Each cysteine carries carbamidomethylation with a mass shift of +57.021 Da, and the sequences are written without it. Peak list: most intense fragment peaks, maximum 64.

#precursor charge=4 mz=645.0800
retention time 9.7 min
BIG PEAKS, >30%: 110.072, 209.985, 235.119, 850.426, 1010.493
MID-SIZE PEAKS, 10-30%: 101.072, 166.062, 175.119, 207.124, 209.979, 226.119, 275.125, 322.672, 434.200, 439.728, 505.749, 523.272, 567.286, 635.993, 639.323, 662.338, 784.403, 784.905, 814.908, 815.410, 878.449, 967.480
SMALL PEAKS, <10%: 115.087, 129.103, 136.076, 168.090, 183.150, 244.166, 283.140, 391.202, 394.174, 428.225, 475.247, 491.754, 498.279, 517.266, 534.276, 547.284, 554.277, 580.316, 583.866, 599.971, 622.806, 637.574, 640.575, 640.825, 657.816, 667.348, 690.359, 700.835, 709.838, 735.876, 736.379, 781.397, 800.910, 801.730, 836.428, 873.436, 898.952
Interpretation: SPSRPHPGGHPHSSPLAPHPISGDR, probability 99%
PTMs: none
Chemical formula: C111H169N39O33
Matched intensity: 75%
Source protein: Structure-specific endonuclease subunit SLX4 (SLX4, Q8IY92)
Position in protein: 1342-1366
Protein's organism: Homo sapiens
Observed mass: 2576.291 Da
Stretches of unproven order: S1-R4, P5-H6, P7-G9, P15-L16, S22-D24
What each peak is: y1 (175.119), y4 (434.200), y5 (547.284), y6^2 (322.672), y7 (781.397), y7^2 (391.202), y8 (878.449), y8^2 (439.728), y9^2 (475.247), y11^2 (580.316), y13^2 (667.348), y14^2 (735.876), y15^2 (784.403), y15^3 (523.272), y19^3 (639.323), b4 (428.225), b6 (662.338), b9 (873.436), b10 (1010.493), b10^2 (505.749), b11^2 (554.277), b12^2 (622.806), b14^2 (709.838), b16^2 (814.908), b17^2 (850.426), b17^3 (567.286), b18^2 (898.952), b19^2 (967.480), b24^3 (801.730), b14-H2O^2 (700.835), precursor-H2O^4 (640.575), precursor-NH3^4 (640.825), int PH-CO (207.124), int PH (235.119), imm H (110.072), y14^2 M+1 (736.379), y15^2 M+1 (784.905), b16^2 M+1 (815.410)

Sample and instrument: The sample derives from Homo sapiens. Sample conditions: strain: U2OS; material: cells; extract: SUMO-modified peptides enriched; method: Q Exactive HF, fractionated; fraction: fraction 6. Digestion protease: trypsin. For these spectra the fragmentation method was HCD.